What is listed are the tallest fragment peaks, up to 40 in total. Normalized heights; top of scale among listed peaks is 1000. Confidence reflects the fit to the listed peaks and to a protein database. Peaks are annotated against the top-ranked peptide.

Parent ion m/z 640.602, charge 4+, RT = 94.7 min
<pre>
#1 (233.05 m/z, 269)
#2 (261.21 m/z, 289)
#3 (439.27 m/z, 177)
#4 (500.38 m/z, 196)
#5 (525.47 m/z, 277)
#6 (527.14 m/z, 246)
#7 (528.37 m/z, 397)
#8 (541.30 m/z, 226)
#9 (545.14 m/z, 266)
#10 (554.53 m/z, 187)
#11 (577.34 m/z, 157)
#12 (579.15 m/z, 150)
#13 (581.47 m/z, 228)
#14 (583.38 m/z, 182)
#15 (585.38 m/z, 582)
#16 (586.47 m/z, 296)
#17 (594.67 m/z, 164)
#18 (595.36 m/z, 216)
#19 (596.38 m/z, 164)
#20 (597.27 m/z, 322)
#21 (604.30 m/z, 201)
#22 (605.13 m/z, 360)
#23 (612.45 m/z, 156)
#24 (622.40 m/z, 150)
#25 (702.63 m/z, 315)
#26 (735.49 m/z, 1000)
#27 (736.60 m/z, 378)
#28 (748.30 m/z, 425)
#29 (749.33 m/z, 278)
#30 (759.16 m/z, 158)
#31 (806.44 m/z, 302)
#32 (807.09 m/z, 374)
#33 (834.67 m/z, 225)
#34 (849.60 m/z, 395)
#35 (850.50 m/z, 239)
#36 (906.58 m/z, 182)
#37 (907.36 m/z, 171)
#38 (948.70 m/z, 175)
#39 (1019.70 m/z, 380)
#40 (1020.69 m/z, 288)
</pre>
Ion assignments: 554.53 is b5; 579.15 is b10²⁺; 585.38 is y5; 586.47 is y5 13C; 605.13 is b16³⁺; 702.63 is y12²⁺; 748.30 is y6; 806.44 is b14²⁺; 849.60 is y7; 850.50 is y7 13C; 906.58 is b16²⁺; 948.70 is y8; 1019.70 is y9; 1020.69 is y9 13C
Assignment: [+57.0215]-GVLKVFLENVIRDAVTYTEHAK 0.20; alternatively GVLK[+57.0215]VFLENVIRDAVTYTEHAK 0.15

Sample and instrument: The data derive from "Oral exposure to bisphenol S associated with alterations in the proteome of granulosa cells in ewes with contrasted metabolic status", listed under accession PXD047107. The sample derives from Ovis aries. Sample details: strain: Ile-de-France; material: granulosa cells from preovulatory follicles; fraction: gel band 4. Protein cleavage by trypsin. The peptides were measured on LTQ Orbitrap Velos. Fragment tolerance: 0.5 m/z.